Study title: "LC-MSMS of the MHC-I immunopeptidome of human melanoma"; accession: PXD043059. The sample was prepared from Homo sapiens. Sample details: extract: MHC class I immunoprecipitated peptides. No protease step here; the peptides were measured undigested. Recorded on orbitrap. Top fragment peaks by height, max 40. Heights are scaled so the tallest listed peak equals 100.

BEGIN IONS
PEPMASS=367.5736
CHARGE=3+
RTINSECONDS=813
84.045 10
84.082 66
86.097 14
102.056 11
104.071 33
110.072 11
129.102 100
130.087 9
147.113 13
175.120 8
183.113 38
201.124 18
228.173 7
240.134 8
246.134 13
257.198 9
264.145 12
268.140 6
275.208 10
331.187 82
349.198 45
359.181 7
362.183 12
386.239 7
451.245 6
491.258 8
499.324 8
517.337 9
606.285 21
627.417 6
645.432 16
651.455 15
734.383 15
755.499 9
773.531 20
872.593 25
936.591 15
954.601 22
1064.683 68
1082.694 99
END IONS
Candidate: EVVKKIEKK (0.99)
Formula: C50H93N13O14
Calculated monoisotopic mass: 1099.6965 Da
Precursor mass error: +2.2 ppm
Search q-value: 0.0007
Source protein: U5 small nuclear ribonucleoprotein 200 kDa helicase (SNRNP200, O75643)
Protein positions: 1138-1146
Residues the ladder does not order: E1-V2, I6-E7
Annotated peaks:
- imm E-H2O, 84.045
- imm K-NH3, 84.082
- imm L/I, 86.097
- a(1), 102.056
- y(1)-H2O, 129.102
- y(1)-NH3, 130.087
- y(1), 147.113
- a(2), 201.124
- y(2)-H2O, 257.198
- y(2), 275.208
- y(3)-H2O, 386.239
- y(4)-H2O, 499.324
- y(4), 517.337
- y(5)-H2O, 627.417
- y(5), 645.432
- y(6), 773.531
- y(7), 872.593
- b(8)-H2O, 936.591
- b(8), 954.601